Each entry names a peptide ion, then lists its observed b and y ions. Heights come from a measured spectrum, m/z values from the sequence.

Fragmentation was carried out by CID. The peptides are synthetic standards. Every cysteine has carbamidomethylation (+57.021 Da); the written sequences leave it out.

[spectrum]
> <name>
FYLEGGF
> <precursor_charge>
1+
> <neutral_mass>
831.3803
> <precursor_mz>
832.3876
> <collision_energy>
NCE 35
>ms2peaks
280.13  4 [y3]
311.14  22 [b2]
409.17  33 [y4]
424.22  25 [b3]
522.26  66 [y5]
553.27  60 [b4]
610.29  30 [b5]
667.31  100 [b6]
685.32  15 [y6]

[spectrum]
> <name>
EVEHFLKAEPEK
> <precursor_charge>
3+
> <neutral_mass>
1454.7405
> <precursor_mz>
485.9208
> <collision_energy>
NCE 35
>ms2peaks
147.11  9 [y1]
187.11  3 [y3^2]
229.12  3 [b2]
276.16  2 [y2]
287.15  5 [y5^2]
351.20  19 [y6^2]
358.16  2 [b3]
373.21  100 [y3]
378.19  1 [b6^2]
407.74  17 [y7^2]
481.27  18 [y8^2]
495.22  1 [b4]
502.25  5 [y4]
542.28  6 [b9^2]
549.80  50 [y9^2]
573.29  42 [y5]
590.80  5 [b10^2]
614.32  41 [y10^2]
642.29  2 [b5]
655.32  39 [b11^2]
663.86  8 [y11^2]
701.38  10 [y6]
755.37  5 [b6]
814.47  2 [y7]
961.54  1 [y8]

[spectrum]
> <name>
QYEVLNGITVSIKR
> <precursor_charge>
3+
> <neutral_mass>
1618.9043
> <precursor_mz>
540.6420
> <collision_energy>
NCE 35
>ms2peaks
175.12  2 [y1]
252.17  2 [y4^2]
292.13  5 [b2]
301.70  5 [y5^2]
303.21  5 [y2]
352.23  17 [y6^2]
408.77  7 [y7^2]
416.30  5 [y3]
437.28  31 [y8^2]
494.30  52 [y9^2]
503.33  69 [y4]
520.24  7 [b4]
550.84  100 [y10^2]
600.38  43 [y11^2]
602.40  17 [y5]
664.90  67 [y12^2]
703.45  55 [y6]
746.43  5 [y13^2]
873.55  2 [y8]

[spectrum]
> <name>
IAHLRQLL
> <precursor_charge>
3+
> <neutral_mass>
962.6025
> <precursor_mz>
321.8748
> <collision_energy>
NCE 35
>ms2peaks
132.10  16 [y1]
245.19  2 [y2]
296.19  2 [b5^2]
360.22  22 [b6^2]
390.25  4 [y6^2]
416.76  100 [b7^2]
425.77  79 [y7^2]
529.35  1 [y4]

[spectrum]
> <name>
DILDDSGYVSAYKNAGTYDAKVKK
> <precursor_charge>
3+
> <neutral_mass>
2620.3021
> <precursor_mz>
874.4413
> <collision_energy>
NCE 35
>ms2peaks
342.20  2 [b3]
457.23  2 [b4]
505.29  1 [y9^2]
572.26  1 [b5]
573.41  7 [y5]
597.83  2 [y11^2]
659.29  2 [b6]
661.88  1 [y12^2]
688.44  2 [y6]
743.41  3 [y13^2]
778.93  6 [y14^2]
806.88  3 [b15^2]
822.44  19 [y15^2]
851.50  3 [y7]
952.55  3 [y8]
953.51  12 [y17^2]
978.44  3 [b9]
982.02  26 [y18^2]
1009.57  7 [y9]
1025.53  39 [y19^2]
1060.48  1 [b20^2]
1065.47  2 [b10]
1080.60  1 [y10]
1083.05  39 [y20^2]
1124.52  6 [b21^2]
1140.56  95 [y21^2]
1174.06  3 [b22^2]
1194.65  3 [y11]
1197.10  100 [y22^2]
1238.11  12 [b23^2]

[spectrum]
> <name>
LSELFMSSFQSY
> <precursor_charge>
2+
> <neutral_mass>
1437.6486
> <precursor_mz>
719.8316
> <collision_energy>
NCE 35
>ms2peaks
269.11  17 [y2]
330.17  17 [b3]
397.17  18 [y3]
443.25  20 [b4]
544.24  29 [y4]
590.32  98 [b5]
631.27  55 [y5]
808.39  43 [b7]
849.34  100 [y7]
895.42  14 [b8]
996.41  38 [y8]
1042.49  20 [b9]
1109.50  9 [y9]
1170.55  31 [b10]
1238.54  12 [y10]
1257.58  18 [b11]

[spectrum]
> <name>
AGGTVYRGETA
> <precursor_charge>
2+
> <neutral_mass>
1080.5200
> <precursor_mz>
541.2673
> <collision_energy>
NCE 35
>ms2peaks
186.09  5 [b3]
191.10  22 [y2]
287.14  14 [b4]
320.15  3 [y3]
353.19  2 [b7^2]
377.17  3 [y4]
381.70  4 [b8^2]
386.20  26 [b5]
398.20  11 [y7^2]
446.22  9 [b9^2]
448.73  5 [y8^2]
477.24  27 [y9^2]
496.74  100 [b10^2]
505.75  14 [y10^2]
533.27  45 [y5]
549.27  5 [b6]
696.33  95 [y6]
705.37  26 [b7]
795.40  31 [y7]
891.43  45 [b9]
896.45  2 [y8]
953.47  2 [y9]
992.48  5 [b10]
1010.49  4 [y10]

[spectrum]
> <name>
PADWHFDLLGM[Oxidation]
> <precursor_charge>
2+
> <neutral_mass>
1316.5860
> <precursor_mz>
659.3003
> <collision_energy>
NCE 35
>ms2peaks
223.07  28 [y2]
284.12  6 [b3]
336.16  16 [y3]
435.18  4 [b7^2]
449.24  12 [y4]
470.20  4 [b4]
491.72  9 [b8^2]
548.27  6 [b9^2]
564.27  10 [y5]
575.26  2 [y9^2]
576.78  9 [b10^2]
607.26  26 [b5]
610.77  1 [y10^2]
711.34  17 [y6]
754.33  26 [b6]
848.40  9 [y7]
869.36  23 [b7]
982.44  41 [b8]
1034.48  8 [y8]
1095.53  100 [b9]
1149.50  9 [y9]
1152.55  34 [b10]
1220.54  2 [y10]